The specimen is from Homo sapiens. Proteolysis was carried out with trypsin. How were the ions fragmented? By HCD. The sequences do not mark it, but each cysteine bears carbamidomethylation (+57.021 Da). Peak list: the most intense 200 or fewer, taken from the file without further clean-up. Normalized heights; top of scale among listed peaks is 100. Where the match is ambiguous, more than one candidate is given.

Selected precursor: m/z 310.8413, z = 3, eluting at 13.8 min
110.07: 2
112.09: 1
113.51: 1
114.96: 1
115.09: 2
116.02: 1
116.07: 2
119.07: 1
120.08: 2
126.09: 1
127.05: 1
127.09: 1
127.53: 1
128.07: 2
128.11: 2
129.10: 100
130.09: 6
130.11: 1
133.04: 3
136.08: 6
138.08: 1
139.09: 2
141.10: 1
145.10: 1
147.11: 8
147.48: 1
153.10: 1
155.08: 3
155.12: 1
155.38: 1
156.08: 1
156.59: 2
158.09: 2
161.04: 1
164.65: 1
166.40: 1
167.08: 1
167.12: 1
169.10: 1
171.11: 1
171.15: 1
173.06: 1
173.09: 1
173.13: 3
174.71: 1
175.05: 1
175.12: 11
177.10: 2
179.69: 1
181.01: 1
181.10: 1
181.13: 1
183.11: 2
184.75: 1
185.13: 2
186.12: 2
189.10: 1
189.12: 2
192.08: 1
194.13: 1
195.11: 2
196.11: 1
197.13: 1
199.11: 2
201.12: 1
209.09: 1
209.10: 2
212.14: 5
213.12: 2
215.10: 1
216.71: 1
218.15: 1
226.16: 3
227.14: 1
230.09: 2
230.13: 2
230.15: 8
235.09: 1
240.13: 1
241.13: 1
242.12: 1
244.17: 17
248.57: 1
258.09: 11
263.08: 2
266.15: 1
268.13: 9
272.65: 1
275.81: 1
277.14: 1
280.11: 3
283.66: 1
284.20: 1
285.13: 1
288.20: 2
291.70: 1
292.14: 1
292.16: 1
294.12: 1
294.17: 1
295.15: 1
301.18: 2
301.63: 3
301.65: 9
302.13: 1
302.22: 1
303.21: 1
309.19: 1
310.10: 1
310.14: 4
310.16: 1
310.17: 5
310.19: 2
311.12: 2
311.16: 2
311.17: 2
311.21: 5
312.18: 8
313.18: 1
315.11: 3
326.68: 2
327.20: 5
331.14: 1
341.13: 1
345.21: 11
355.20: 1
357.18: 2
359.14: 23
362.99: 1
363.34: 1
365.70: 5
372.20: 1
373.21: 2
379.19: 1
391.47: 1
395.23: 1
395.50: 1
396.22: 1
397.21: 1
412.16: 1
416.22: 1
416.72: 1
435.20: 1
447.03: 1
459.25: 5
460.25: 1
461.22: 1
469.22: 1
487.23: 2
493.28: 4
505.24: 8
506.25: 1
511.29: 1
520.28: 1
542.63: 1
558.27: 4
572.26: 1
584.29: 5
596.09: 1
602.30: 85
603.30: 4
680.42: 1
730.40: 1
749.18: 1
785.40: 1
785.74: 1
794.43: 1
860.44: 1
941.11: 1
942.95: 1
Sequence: VTKPCTPK [99%]
Modified residues: only the fixed ones
Error: +1.8 ppm
Intensity explained: 57%
Bonds covered: 7 of 7
Source protein: Midkine (MDK, P21741)
Species: Homo sapiens
Neutral mass: 929.502 Da
Residues whose order the peaks leave open: none
What each peak is: 129.10 y1-H2O; 130.09 y1-NH3; 130.11 y1-H2O M+1; 133.04 imm. C(cam); 147.11 y1; 173.13 a2; 183.11 b2-H2O; 201.12 b2; 226.16 y2-H2O; 227.14 y2-NH3; 244.17 y2; 301.65 y5++; 327.20 y3-H2O; 341.13 internal PCT-H2O; 345.21 y3; 357.18 y6-NH3++; 359.14 internal PCT; 365.70 y6++; 416.22 y7++; 416.72 y7++ M+1; 487.23 y4-H2O; 505.24 y4; 506.25 y4 M+1; 584.29 y5-H2O; 602.30 y5; 603.30 y5 M+1